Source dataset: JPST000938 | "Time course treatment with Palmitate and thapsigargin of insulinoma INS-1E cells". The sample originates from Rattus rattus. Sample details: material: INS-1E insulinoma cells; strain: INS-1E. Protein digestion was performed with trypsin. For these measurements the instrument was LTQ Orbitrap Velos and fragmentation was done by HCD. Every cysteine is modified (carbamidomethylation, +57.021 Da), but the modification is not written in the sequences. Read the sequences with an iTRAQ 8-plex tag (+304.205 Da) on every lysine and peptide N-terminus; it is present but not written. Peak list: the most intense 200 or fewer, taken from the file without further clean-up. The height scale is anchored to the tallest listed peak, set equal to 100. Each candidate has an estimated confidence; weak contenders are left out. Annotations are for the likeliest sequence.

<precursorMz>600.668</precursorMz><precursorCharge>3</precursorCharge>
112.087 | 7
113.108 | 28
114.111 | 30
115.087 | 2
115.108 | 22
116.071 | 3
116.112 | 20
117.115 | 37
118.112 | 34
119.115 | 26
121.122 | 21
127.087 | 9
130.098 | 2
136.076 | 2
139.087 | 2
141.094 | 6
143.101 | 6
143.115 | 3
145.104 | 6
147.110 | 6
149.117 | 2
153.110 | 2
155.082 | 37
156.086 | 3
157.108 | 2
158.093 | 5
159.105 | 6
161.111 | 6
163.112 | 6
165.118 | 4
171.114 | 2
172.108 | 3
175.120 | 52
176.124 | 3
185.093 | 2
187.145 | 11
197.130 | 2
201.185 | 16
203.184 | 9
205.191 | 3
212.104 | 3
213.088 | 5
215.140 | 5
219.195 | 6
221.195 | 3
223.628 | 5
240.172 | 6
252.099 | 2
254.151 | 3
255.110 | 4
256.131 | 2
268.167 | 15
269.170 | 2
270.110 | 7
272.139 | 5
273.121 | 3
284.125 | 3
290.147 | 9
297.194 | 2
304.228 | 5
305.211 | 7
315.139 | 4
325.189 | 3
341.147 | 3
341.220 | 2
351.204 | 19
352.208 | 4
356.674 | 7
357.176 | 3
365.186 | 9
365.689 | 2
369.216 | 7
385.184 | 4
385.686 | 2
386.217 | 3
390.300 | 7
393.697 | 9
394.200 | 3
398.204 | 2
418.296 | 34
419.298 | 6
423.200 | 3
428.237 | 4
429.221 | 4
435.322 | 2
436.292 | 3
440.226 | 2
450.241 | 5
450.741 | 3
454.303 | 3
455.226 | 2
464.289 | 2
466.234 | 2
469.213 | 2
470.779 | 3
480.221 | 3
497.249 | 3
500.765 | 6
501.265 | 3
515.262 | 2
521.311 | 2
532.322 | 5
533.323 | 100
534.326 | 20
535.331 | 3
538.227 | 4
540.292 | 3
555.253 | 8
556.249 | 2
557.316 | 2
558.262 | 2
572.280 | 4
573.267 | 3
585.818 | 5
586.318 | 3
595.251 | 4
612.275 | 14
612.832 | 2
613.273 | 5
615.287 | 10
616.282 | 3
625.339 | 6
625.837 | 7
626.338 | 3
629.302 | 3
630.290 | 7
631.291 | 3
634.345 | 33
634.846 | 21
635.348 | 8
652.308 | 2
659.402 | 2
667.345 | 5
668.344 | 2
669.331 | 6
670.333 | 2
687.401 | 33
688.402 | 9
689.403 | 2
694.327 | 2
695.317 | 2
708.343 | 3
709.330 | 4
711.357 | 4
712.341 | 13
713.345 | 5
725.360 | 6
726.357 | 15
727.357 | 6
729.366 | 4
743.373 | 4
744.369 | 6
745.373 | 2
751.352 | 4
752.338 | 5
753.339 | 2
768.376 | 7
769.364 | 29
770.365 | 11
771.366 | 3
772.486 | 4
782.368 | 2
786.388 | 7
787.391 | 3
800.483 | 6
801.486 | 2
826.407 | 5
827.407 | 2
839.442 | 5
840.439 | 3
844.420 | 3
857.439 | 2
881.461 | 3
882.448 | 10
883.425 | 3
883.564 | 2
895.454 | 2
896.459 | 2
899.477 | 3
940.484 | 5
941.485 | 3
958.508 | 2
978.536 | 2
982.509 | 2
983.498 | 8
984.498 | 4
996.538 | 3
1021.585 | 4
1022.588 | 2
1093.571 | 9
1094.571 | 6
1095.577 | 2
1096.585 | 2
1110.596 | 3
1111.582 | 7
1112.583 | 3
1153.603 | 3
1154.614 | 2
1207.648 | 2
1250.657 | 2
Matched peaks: 175.120 is y1 | 290.147 is y2 | 223.628 is y3^2+ | 729.366 is y6 | 365.186 is y6^2+ | 786.388 is y7 | 393.697 is y7^2+ | 899.477 is y8 | 450.241 is y8^2+ | 500.765 is y9^2+ | 585.818 is y11^2+ | 634.345 is y12^2+ | 418.296 is b1 | 533.323 is b2 | 687.401 is b4 | 800.483 is b5 | 157.108 is y1-H2O | 158.093 is y1-NH3 | 272.139 is y2-H2O | 273.121 is y2-NH3 | 428.237 is y3-H2O | 429.221 is y3-NH3 | 558.262 is y4-NH3 | 615.287 is y5-NH3 | 711.357 is y6-H2O | 712.341 is y6-NH3 | 356.674 is y6-NH3^2+ | 768.376 is y7-H2O | 769.364 is y7-NH3 | 385.184 is y7-NH3^2+ | 881.461 is y8-H2O | 882.448 is y8-NH3 | 982.509 is y9-H2O | 983.498 is y9-NH3 | 1153.603 is y11-NH3 | 1250.657 is y12-NH3 | 625.339 is y12-H2O^2+ | 390.300 is a1 | 659.402 is a4 | 772.486 is a5 | 127.087 is PG-CO internal | 143.115 is GL-CO internal | 155.082 is PG internal | 171.114 is GL internal | 185.093 is DP-CO internal | 187.145 is LT-CO internal | 197.130 is LT-H2O internal | 212.104 is GPG internal | 213.088 is DP internal | 215.140 is LT internal | 268.167 is PGL internal | 270.110 is DPG internal | 284.125 is PGE internal | 325.189 is LGPG internal | 341.147 is GPGE internal | 369.216 is PGLT internal | 440.226 is PGER internal | 555.253 is PGERD internal | 112.087 is imm R-NH3 | 305.211 is intact tag | 113.108 is reporter ion | 114.111 is reporter ion | 115.108 is reporter ion | 116.112 is reporter ion | 117.115 is reporter ion | 118.112 is reporter ion | 119.115 is reporter ion | 121.122 is reporter ion | 156.086 is PG internal M+1 | 176.124 is y1 M+1 | 269.170 is PGL internal M+1 | 357.176 is y6-NH3^2+ M+1 | 365.689 is y6^2+ M+1 | 385.686 is y7-NH3^2+ M+1 | 394.200 is y7^2+ M+1 | 419.298 is b1 M+1 | 450.741 is y8^2+ M+1 | 501.265 is y9^2+ M+1 | 534.326 is b2 M+1 | 535.331 is b2 M+2 | 556.249 is PGERD internal M+1 | 586.318 is y11^2+ M+1 | 616.282 is y5-NH3 M+1 | 625.837 is y12-H2O^2+ M+1 | 626.338 is y12-H2O^2+ M+2 | 634.846 is y12^2+ M+1 | 635.348 is y12^2+ M+2 | 688.402 is b4 M+1 | 689.403 is b4 M+2 | 713.345 is y6-NH3 M+1 | 770.365 is y7-NH3 M+1 | 771.366 is y7-NH3 M+2 | 787.391 is y7 M+1 | 801.486 is b5 M+1 | 984.498 is y9-NH3 M+1 | 1154.614 is y11-NH3 M+1
Likeliest peptide: LDPGLTLGPGERDR - 99%
Mods: only the fixed ones
Formula: C70[13C]7H130N23[15N]O25
Intensity explained: 70%
Bonds covered: 11 of 13
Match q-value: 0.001
Residues the ladder does not order: P9-E11